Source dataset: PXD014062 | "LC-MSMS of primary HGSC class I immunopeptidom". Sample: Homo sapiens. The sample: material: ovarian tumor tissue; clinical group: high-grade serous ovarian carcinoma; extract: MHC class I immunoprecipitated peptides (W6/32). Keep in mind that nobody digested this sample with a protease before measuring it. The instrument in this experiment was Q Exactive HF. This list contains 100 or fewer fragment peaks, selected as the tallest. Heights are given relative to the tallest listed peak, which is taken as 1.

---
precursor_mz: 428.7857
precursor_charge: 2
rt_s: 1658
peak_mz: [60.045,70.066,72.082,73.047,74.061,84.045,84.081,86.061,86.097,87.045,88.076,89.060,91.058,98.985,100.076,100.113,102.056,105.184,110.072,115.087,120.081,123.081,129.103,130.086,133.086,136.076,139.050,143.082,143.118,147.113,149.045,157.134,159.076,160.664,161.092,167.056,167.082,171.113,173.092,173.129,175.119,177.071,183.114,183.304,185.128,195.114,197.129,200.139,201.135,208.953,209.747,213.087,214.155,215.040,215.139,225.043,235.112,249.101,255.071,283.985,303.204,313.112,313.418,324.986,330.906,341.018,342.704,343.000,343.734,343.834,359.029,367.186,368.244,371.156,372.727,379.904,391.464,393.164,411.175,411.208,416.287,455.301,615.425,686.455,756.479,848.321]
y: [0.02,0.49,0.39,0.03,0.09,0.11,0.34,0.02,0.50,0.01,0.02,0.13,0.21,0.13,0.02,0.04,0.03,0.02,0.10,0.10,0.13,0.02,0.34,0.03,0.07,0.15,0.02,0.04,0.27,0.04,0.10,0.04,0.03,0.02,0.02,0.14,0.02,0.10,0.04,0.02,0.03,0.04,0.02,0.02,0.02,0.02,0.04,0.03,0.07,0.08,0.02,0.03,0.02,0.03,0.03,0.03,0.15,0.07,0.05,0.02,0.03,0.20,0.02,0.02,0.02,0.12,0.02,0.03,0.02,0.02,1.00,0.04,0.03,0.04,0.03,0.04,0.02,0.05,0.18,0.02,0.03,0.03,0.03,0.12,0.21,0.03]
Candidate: AVAAKLGVK
Certainty: 0.60
Lower-ranked matches: LGARRKR [0.25]
Precursor neutral mass: 855.557 Da
Fragment ions, taking the likeliest candidate: 147.113 -> y1 | 303.204 -> y3 | 416.287 -> y4 | 615.425 -> y6 | 686.455 -> y7 | 343.734 -> y7(2+) | 171.113 -> b2 | 129.103 -> y1-18 | 130.086 -> y1-17 | 143.118 -> a2 | 214.155 -> a3 | 72.082 -> imm(V) | 84.081 -> imm(K-17) | 86.097 -> imm(L/I)